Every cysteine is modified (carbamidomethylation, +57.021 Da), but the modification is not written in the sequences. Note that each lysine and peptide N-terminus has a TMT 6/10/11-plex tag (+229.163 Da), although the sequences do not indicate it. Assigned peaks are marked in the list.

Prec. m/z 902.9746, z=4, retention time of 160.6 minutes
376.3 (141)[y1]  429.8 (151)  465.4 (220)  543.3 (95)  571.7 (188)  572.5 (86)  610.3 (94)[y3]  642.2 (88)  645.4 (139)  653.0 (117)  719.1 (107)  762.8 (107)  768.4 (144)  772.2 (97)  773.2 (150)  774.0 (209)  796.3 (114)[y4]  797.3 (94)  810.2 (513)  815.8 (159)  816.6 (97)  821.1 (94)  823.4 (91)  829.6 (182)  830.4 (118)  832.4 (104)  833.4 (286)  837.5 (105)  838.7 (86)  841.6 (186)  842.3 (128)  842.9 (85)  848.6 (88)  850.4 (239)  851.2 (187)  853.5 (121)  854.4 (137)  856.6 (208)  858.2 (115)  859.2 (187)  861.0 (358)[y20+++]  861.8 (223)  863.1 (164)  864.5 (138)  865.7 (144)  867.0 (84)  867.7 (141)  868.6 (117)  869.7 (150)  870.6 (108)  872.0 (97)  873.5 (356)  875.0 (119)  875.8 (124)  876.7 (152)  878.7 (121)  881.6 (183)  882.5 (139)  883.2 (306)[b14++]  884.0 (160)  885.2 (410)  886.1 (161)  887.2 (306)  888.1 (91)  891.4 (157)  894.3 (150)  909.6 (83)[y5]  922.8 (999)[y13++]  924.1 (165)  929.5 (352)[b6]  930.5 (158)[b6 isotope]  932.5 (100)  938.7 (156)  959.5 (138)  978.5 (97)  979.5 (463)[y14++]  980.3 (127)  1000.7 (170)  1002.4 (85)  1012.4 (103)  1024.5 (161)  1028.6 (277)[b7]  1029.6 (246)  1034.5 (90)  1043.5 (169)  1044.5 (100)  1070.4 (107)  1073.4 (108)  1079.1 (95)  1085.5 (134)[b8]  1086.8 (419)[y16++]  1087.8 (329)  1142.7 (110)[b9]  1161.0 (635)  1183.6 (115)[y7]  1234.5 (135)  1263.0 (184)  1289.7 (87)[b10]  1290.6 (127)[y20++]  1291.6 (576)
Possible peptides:
#1 QENQEAVGGFFSQIGELYVVHHLWAYK with an M+1 precursor	0.90
PTMs: only the fixed ones
Elemental formula: C163[13C]8H249N39[15N]2O45
Matched intensity: 24%
Bond coverage: 13 of 26
Precursor neutral mass: 3607.869 Da (M+1 peak)
Stretches of unproven order: Q1-A6, S12-Q13, G15-V20, A25-Y26

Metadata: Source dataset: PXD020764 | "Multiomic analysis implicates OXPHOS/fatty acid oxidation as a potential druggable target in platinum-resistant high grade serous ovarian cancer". Source species: Homo sapiens. Proteins were subjected to digestion with trypsin. Instrument: Orbitrap Fusion; fragmentation: CID. Fragments were measured at unit resolution, so match them within 0.5 m/z.